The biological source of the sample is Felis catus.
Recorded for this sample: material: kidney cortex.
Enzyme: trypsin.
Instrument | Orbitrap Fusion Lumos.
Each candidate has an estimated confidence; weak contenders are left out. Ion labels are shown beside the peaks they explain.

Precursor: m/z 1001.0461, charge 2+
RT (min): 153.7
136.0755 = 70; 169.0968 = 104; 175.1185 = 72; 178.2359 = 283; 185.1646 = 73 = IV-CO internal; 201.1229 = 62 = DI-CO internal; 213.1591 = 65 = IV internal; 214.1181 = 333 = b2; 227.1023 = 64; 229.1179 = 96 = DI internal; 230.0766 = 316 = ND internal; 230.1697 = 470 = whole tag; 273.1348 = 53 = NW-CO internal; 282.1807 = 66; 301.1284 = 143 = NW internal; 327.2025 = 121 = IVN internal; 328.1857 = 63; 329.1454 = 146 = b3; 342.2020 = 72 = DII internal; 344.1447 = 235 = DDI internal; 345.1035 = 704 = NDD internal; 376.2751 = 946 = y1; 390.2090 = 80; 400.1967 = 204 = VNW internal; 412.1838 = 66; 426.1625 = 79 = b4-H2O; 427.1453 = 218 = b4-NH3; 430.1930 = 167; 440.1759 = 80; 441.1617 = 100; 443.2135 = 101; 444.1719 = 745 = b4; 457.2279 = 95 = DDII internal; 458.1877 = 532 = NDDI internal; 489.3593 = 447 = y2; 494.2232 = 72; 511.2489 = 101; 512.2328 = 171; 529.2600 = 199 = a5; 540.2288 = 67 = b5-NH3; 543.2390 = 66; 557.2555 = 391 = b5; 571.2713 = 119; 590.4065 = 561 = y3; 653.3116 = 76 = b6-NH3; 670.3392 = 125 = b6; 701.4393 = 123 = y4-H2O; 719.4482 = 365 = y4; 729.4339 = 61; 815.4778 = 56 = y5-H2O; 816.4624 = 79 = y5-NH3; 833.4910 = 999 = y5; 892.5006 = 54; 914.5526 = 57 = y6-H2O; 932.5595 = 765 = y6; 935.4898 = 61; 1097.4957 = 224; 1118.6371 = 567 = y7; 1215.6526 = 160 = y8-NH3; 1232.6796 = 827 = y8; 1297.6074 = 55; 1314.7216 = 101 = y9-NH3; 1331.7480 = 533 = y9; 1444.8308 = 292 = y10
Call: VNDDIIVNWVNETLK[TMT6plex] - very high
Theoretical neutral mass: 2000.0781 Da; Explained intensity: 84%; Cleavages seen: 13 of 14; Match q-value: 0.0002; Protein: Lymphocyte cytosolic protein 1 (LCP1, A0ABI7ZKA3); Organism: Felis catus; Neutral mass: 2000.078 Da